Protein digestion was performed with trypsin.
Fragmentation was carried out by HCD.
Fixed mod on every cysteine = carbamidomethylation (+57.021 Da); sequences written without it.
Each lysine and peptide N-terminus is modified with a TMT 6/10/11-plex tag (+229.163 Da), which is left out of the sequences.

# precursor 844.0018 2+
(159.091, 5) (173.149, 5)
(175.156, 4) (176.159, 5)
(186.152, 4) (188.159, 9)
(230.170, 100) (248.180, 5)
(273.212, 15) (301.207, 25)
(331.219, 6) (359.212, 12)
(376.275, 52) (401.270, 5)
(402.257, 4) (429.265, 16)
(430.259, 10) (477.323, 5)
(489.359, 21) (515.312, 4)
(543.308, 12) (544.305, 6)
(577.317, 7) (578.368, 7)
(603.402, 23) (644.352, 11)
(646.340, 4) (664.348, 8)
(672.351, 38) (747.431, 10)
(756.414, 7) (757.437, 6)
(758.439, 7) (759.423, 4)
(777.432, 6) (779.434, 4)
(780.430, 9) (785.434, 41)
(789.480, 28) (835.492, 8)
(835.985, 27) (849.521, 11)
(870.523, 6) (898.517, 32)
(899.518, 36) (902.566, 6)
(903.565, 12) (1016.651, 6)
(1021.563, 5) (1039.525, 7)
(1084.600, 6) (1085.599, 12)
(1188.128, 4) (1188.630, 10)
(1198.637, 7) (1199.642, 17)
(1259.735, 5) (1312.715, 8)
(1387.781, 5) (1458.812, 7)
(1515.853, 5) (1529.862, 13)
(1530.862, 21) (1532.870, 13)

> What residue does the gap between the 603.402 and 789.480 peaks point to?
It works out to 186.078, which fits tryptophan (W) (residue mass 186.079).

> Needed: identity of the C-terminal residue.
The residue is lysine (K).

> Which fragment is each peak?
* 159.09 = imm W
* 230.17 = intact tag
* 273.21 = a1
* 301.21 = b1
* 376.28 = y1
* 401.27 = a2
* 429.27 = b2
* 489.36 = y2
* 515.31 = a3
* 543.31 = b3
* 603.40 = y3
* 644.35 = a4
* 672.35 = b4
* 757.44 = a5
* 785.43 = b5
* 789.48 = y4
* 835.49 = precursor-17^2
* 870.52 = a6
* 898.52 = b6
* 899.52 = b6 M+1
* 902.57 = y5
* 1084.60 = b7
* 1198.64 = b8

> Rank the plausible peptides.
#1 AQNELIWNIK: confident, 99%
Likely interfering peptide: EAFSLFDKDGDGTITTK, 3+, precursor 844.80. Ions: y2 477.32, b3 577.32, y3 578.37, b4 664.35, b5 777.43, y6 849.52, b7 1039.53